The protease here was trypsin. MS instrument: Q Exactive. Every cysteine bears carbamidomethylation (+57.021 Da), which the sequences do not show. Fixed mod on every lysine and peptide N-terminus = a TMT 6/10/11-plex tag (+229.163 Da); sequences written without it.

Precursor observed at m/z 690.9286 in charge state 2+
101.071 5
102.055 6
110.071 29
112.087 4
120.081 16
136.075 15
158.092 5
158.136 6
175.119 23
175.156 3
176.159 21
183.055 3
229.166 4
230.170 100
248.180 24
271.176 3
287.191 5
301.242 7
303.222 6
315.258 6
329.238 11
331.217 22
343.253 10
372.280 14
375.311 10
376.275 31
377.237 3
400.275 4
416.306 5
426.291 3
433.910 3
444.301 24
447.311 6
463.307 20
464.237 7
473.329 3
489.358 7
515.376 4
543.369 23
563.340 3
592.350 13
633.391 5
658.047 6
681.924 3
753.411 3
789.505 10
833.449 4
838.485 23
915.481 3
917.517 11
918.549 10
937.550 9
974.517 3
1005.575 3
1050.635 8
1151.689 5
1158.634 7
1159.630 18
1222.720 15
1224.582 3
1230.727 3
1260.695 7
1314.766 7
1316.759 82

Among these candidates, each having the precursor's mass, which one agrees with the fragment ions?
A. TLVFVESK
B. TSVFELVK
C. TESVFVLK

TLVFVESK, listed as A.

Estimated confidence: very strong, 98%
Peak assignments:
| m/z | ion |
|---|---|
| 102.06 | E immonium |
| 120.08 | F immonium |
| 230.17 | whole tag |
| 303.22 | a1+ |
| 331.22 | b1+ |
| 376.28 | y1+ |
| 416.31 | a2+ |
| 426.29 | b2-H2O+ |
| 444.30 | b2+ |
| 463.31 | y2+ |
| 515.38 | a3+ |
| 543.37 | b3+ |
| 592.35 | y3+ |
| 681.92 | precursor-H2O++ |
| 789.51 | b5+ |
| 838.49 | y5+ |
| 918.55 | b6+ |
| 937.55 | y6+ |
| 1005.58 | b7+ |
| 1050.64 | y7+ |